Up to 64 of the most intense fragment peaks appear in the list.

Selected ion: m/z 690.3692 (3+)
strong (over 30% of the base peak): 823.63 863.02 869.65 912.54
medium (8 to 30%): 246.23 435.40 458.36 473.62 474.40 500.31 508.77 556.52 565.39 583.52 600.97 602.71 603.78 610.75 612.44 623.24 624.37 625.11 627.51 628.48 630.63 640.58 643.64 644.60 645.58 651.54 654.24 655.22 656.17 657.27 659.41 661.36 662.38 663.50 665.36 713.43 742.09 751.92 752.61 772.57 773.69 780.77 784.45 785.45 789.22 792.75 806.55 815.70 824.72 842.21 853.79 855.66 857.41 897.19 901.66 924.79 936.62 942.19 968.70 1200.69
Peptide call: ELTGVQTGDVEAPAGWIVKV
ID confidence: 90%
Modified residues: none | Calculated mass: 2068.0841 Da | Error: +0.8 ppm | Matched intensity: 32% | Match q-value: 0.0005
Assignments: y2 at 246.23, y8^2+ at 435.40, y4 at 458.36, b5 at 500.31, b11^2+ at 565.39, b12^2+ at 600.97, b6 at 628.48, b15^2+ at 713.43, y7 at 772.57, y15^2+ at 785.45, b16^2+ at 806.55, b17^2+ at 863.02, y8 at 869.65, b18^2+ at 912.54, b12 at 1200.69

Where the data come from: The digesting enzyme was trypsin. Expect fragment mass errors of up to 0.5 m/z.